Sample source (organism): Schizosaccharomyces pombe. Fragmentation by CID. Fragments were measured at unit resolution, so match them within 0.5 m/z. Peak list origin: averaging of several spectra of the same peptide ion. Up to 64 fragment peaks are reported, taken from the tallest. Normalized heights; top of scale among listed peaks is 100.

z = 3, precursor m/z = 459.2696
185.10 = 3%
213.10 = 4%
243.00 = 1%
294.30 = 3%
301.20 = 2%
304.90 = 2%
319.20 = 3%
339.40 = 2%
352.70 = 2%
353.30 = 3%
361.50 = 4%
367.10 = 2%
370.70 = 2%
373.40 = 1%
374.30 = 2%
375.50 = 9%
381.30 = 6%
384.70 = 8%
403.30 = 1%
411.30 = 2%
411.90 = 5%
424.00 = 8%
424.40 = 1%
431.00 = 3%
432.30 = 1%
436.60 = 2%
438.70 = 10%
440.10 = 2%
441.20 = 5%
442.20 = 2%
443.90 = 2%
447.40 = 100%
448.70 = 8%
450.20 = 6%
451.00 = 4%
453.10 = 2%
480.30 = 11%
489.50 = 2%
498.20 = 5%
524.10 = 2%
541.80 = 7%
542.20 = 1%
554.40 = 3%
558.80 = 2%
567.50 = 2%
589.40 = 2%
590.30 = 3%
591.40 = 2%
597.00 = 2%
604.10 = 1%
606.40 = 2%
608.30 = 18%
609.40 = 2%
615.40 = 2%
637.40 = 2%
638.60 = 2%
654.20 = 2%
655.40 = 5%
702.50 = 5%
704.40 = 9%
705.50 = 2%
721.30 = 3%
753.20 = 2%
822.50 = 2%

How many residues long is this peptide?
The peptide is 12 residues long.

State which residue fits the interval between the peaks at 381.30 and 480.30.
Measured gap 99.00 versus residue mass 99.07: a match to valine (V).

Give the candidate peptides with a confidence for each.
1. NKPITTLQVSFK [0.99]

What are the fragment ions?
294.30 (y2); 381.30 (y3); 411.90 (y7 2+); 480.30 (y4); 541.80 (b10 2+); 554.40 (b5); 567.50 (y10 2+); 590.30 (y5-H2O); 608.30 (y5); 609.40 (y5 M+1); 615.40 (b11 2+); 655.40 (b6); 704.40 (y6-NH3); 705.50 (y6-NH3 M+1); 721.30 (y6)

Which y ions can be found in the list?
y2, y3, y4, y5, y6, y7 and y10.

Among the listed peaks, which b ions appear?
b5, b6, b10 and b11.

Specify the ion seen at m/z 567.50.
m/z 567.50 = y10 2+; the last 10 residues (PITTLQVSFK), charge 2+.

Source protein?
General negative regulator of transcription subunit 1 (not1, P87112), residues 979 to 990.